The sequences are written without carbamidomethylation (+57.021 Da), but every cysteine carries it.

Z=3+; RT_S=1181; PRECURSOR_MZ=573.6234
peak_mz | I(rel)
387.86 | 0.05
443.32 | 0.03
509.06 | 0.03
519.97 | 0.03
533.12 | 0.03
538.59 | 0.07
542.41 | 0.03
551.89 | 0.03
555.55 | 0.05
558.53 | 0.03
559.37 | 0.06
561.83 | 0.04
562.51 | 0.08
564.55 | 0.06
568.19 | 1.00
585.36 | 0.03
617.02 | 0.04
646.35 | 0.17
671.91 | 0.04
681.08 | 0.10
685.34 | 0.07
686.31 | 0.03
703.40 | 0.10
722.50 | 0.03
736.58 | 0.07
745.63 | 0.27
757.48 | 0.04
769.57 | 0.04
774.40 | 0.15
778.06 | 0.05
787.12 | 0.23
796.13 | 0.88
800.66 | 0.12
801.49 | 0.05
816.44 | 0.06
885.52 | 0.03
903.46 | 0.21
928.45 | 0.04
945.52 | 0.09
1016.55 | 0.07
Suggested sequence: KTEENTLEKANQGEK, 99%
PTMs: none | Formula: C70H119N21O29 | Precursor mass error: +0.1 ppm | Share of listed intensity explained: 56% | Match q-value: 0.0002 | Measured neutral mass: 1717.848 Da
Fragment ions: [(646.35, "y6"), (774.40, "y7 +K"), (387.86, "y7^2"), (903.46, "y8 +E"), (1016.55, "y9 +L"), (559.37, "y10^2 +T"), (681.08, "y12^2 +EN"), (745.63, "y13^2 +E"), (796.13, "y14^2 +T"), (703.40, "b6"), (816.44, "b7 +L"), (945.52, "b8 +E"), (722.50, "b13^2"), (885.52, "y8-H2O"), (585.36, "b5-NH3"), (928.45, "b8-NH3"), (787.12, "b14^2 or y14-H2O^2")]

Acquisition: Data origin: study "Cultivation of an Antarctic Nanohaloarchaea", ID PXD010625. For digestion, trypsin was used. MS/MS acquired on Orbitrap Fusion Lumos. Fragment masses are of low resolution, good to about 0.5 m/z.